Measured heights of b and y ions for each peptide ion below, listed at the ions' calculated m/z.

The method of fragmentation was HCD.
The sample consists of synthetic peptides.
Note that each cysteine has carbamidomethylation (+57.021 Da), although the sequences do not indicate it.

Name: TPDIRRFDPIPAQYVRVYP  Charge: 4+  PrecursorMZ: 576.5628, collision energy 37
[501.262, 100] <b8^2>
[606.330, 35] <b10^2>
[116.071, 29] <y1>
[796.435, 27] <y6>
[549.788, 25] <b9^2>
[690.375, 17] <b12^2>
[633.372, 16] <y5>
[654.857, 11] <b11^2>
[642.683, 10] <b16^3>
[754.404, 8] <b13^2>
[534.303, 8] <y4>
[924.494, 7] <y7>
[995.531, 4] <y8>
[995.555, 4] <y16^2>
[199.108, 3] <b2>
[1001.516, 3] <b8>
[279.134, 3] <y2>
[675.706, 3] <b17^3>
[334.510, 3] <b8^3>
[436.907, 2] <b11^3>
[366.861, 2] <b9^3>
[314.135, 2] <b3>

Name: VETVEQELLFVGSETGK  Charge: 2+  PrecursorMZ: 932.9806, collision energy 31
[578.278, 100] <y6>
[824.415, 79] <y8>
[229.118, 59] <b2>
[330.166, 54] <b3>
[677.346, 51] <y7>
[937.499, 50] <y9>
[1050.583, 42] <y10>
[1179.626, 33] <y11>
[1436.727, 30] <y13>
[1307.684, 22] <y12>
[305.182, 22] <y3>
[521.257, 20] <y5>
[204.134, 13] <y2>
[815.378, 12] <b7>
[434.225, 9] <y4>
[147.113, 8] <y1>
[1535.795, 8] <y14>
[429.234, 7] <b4>
[558.277, 7] <b5>
[686.336, 6] <b6>
[1636.843, 6] <y15>
[1041.546, 5] <b9>
[928.462, 5] <b8>

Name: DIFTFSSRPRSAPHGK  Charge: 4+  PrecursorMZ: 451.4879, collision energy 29
[525.611, 100] <y14^3>
[476.588, 18] <y13^3>
[663.855, 9] <y12^2>
[204.134, 8] <y2>
[229.118, 7] <b2>
[714.379, 6] <y13^2>
[147.113, 5] <y1>
[442.906, 2] <y12^3>
[590.321, 2] <y11^2>
[432.223, 1] <b11^3>
[563.306, 1] <y15^3>
[438.246, 1] <y4>
[596.315, 1] <y6>
[503.289, 1] <y9^2>

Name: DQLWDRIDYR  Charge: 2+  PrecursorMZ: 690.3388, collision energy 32
[338.182, 100] <y2>
[1042.495, 56] <b8>
[632.825, 18] <y9^2>
[244.093, 11] <b2>
[927.468, 10] <b7>
[361.701, 9] <y5^2>
[175.119, 6] <y1>
[357.177, 3] <b3>
[814.384, 2] <b6>
[1205.559, 1] <b9>
[566.293, 1] <y4>
[722.394, 1] <y5>
[453.209, 1] <y3>
[543.256, 1] <b4>
[568.796, 1] <y8^2>
[512.254, 1] <y7^2>
[658.283, 1] <b5>
[1023.501, 1] <y7>
[837.421, 1] <y6>

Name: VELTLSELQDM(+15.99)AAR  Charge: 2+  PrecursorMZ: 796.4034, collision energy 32
[229.118, 100] <b2>
[1036.473, 62] <y9>
[820.398, 25] <y7>
[707.314, 24] <y6>
[1149.557, 23] <y10>
[443.250, 22] <b4>
[342.202, 22] <b3>
[949.441, 19] <y8>
[1250.604, 18] <y11>
[579.255, 15] <y5>
[464.229, 13] <y4>
[175.119, 9] <y1>
[317.193, 7] <y3>
[1363.689, 7] <y12>
[246.156, 6] <y2>
[556.334, 3] <b5>
[575.282, 2] <y10^2>
[410.703, 2] <y7^2>
[772.409, 1] <b7>
[518.740, 1] <y9^2>
[1492.731, 1] <y13>
[625.806, 1] <y11^2>
[1346.651, 1] <b12>
[682.348, 1] <y12^2>

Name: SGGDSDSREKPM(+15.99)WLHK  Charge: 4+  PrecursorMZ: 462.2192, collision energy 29
[586.946, 100] <y15^3>
[567.939, 74] <y14^3>
[443.236, 34] <y10^3>
[145.061, 25] <b2>
[147.113, 21] <y1>
[510.589, 17] <y12^3>
[548.931, 15] <y13^3>
[202.082, 4] <b3>
[765.380, 4] <y12^2>
[519.168, 4] <b6>
[827.423, 4] <y6>
[414.215, 4] <y6^2>
[664.351, 4] <y10^2>
[317.109, 3] <b4>
[567.255, 3] <b15^3>
[284.172, 2] <y2>

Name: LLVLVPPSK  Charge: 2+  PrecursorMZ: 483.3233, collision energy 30
[428.250, 100] <y4>
[227.175, 53] <b2>
[739.471, 48] <y7>
[527.319, 26] <y5>
[640.403, 25] <y6>
[326.244, 18] <b3>
[331.198, 5] <y3>
[439.328, 4] <b4>
[852.555, 3] <y8>
[370.239, 2] <y7^2>
[147.113, 2] <y1>
[234.145, 1] <y2>
[538.396, 1] <b5>

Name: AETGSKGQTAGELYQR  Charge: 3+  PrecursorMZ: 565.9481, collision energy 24
[748.379, 100] <y14^2>
[765.389, 35] <y6>
[201.087, 30] <b2>
[466.241, 23] <y3>
[697.855, 19] <y13^2>
[579.325, 18] <y4>
[836.426, 6] <y7>
[559.260, 6] <b12^2>
[708.367, 5] <y5>
[302.135, 4] <b3>
[430.709, 4] <b9^2>
[303.178, 4] <y2>
[669.344, 3] <y12^2>
[860.411, 3] <b9>
[759.363, 3] <b8>
[1117.512, 3] <b12>
[561.781, 3] <y10^2>
[937.474, 3] <y8>
[383.198, 2] <y6^2>
[931.448, 2] <b10>
[418.717, 2] <y7^2>
[290.166, 2] <y4^2>
[175.119, 2] <y1>
[812.900, 2] <y15^2>
[625.828, 2] <y11^2>
[494.738, 2] <b11^2>
[469.241, 1] <y8^2>
[988.469, 1] <b11>
[615.802, 1] <b13^2>
[1122.554, 1] <y10>
[446.188, 1] <b5>
[761.363, 1] <b15^2>
[354.687, 1] <y5^2>
[233.624, 1] <y3^2>
[359.156, 1] <b4>
[574.283, 1] <b6>
[631.305, 1] <b7>

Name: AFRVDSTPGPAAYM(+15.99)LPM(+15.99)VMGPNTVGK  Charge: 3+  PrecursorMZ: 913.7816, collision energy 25
[1146.565, 100] <y11>
[573.786, 79] <y11^2>
[777.389, 51] <b7>
[672.367, 44] <y7>
[585.799, 39] <b12^2>
[740.848, 37] <b14^2>
[204.134, 35] <y2>
[667.330, 27] <b13^2>
[803.408, 24] <y8>
[797.390, 23] <b15^2>
[1170.590, 21] <b12>
[1593.773, 21] <b15>
[550.280, 21] <b11^2>
[902.476, 18] <y9>
[931.463, 15] <b9>
[630.328, 15] <y12^2>
[1333.654, 14] <b13>
[615.346, 14] <y6>
[904.941, 12] <y17^2>
[1334.650, 11] <y25^2>
[1259.649, 11] <y12>
[1480.689, 10] <b14>
[1099.553, 10] <b11>
[1049.512, 9] <y10>
[589.309, 9] <b5>
[303.203, 8] <y3>
[147.113, 7] <y1>
[1406.684, 7] <y13>
[981.978, 6] <y19^2>
[514.762, 5] <b10^2>
[785.377, 5] <y14^2>
[919.434, 4] <b17^2>
[933.452, 4] <y18^2>
[676.341, 4] <b6>
[404.250, 4] <y4>
[703.846, 4] <y13^2>

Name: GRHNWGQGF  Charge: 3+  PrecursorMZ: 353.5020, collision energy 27
[166.086, 100] <y1>
[465.232, 37] <b4>
[354.670, 32] <b6^2>
[418.699, 20] <b7^2>
[708.332, 20] <b6>
[326.159, 19] <b5^2>
[351.189, 15] <b3>
[223.108, 13] <y2>
[447.210, 13] <b8^2>
[651.311, 12] <b5>
[214.130, 5] <b2>
[233.119, 5] <b4^2>

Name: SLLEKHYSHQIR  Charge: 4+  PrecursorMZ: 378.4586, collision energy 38
[803.416, 100] <y6>
[640.353, 80] <y5>
[175.119, 43] <y1>
[470.741, 42] <y7^2>
[416.262, 42] <y3>
[553.320, 31] <y4>
[940.475, 23] <y7>
[288.203, 23] <y2>
[277.164, 16] <y4^2>
[201.123, 11] <b2>
[320.680, 8] <y5^2>
[402.212, 7] <y6^2>
[534.789, 5] <y8^2>
[599.310, 4] <y9^2>
[475.265, 4] <y11^3>
[314.163, 3] <y7^3>
[437.570, 2] <y10^3>
[655.852, 1] <y10^2>

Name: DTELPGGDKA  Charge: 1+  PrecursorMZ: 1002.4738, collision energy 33
[544.273, 100] <y6>
[346.124, 17] <b3>
[657.357, 11] <y7>
[218.150, 7] <y2>
[447.220, 5] <y5>
[217.082, 5] <b2>
[390.198, 4] <y4>
[887.447, 3] <y9>
[459.209, 3] <b4>
[333.177, 2] <y3>
[786.399, 2] <y8>
[556.261, 1] <b5>
[670.304, 1] <b7>
[913.426, 1] <b9>